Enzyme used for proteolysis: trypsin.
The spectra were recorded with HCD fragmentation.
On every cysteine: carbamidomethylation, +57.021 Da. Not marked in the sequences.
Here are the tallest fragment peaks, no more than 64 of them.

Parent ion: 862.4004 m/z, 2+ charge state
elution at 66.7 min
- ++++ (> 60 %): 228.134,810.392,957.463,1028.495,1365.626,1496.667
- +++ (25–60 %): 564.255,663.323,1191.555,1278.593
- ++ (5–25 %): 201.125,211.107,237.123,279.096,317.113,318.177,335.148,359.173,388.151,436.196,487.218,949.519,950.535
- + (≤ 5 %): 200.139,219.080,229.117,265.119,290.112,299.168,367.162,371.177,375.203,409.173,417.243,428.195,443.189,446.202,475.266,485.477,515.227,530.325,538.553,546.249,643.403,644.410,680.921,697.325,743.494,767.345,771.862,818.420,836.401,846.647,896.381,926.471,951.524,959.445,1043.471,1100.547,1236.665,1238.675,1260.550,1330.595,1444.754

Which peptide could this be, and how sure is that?
[+42.0106]-GKMSSYAFFVQTCR
Conf.: 0.98

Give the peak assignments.
335.148: y_2; 436.196: y_3; 564.255: y_4; 663.323: y_5; 810.392: y_6; 957.463: y_7; 1028.495: y_8; 1191.555: y_9; 1278.593: y_10; 1365.626: y_11; 1496.667: y_12; 228.134: b_2; 359.173: b_3; 446.202: b_4; 767.345: b_7; 546.249: y_4-H2O; 211.107: b_2-NH3; 428.195: b_4-H2O; 515.227: b_5-H2O; 1043.471: b_9-H2O; 200.139: a_2; 219.080: internal MS; 375.203: internal FVQ; 409.173: internal SSYA

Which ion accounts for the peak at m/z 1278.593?
m/z 1278.593 is assigned as y_10, that is, the last 10 residues (SYAFFVQTCR), charge 1+.

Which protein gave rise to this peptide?
High mobility group protein B1 (HMGB1, P09429), residues 11 to 24 (other genes whose proteins hold it: 2).

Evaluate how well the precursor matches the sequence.
The calculated m/z equals 862.4002; accordingly, the error equals +0.3 ppm.